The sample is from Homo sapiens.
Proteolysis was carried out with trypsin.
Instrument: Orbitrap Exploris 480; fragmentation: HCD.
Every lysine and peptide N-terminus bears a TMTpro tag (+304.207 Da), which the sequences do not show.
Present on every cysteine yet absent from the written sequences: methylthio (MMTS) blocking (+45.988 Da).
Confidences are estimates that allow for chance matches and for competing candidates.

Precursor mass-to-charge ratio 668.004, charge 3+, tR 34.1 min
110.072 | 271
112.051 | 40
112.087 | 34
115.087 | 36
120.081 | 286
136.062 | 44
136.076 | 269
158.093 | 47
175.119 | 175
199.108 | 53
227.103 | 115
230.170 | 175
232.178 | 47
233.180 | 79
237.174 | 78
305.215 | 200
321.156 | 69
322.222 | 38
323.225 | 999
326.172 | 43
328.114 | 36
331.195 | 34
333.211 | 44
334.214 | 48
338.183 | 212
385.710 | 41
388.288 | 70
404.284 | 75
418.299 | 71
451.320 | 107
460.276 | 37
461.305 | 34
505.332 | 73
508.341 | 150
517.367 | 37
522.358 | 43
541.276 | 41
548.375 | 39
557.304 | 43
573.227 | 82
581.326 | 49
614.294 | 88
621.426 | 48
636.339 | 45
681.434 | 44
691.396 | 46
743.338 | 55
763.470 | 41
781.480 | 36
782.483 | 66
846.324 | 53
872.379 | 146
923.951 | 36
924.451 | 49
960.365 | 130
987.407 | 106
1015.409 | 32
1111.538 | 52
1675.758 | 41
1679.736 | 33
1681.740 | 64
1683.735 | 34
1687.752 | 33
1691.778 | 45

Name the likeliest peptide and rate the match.
KYDDEEFEYR
How sure: 99%

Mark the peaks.
immonium R-NH3	112.087
immonium F	120.081
immonium Y	136.076
y1-NH3	158.093
y1	175.119
whole tag	305.215
y2-NH3	321.156
y2	338.183
b4-NH3²⁺	557.304
y4	614.294
y5	743.338
y6	872.379
y7	987.407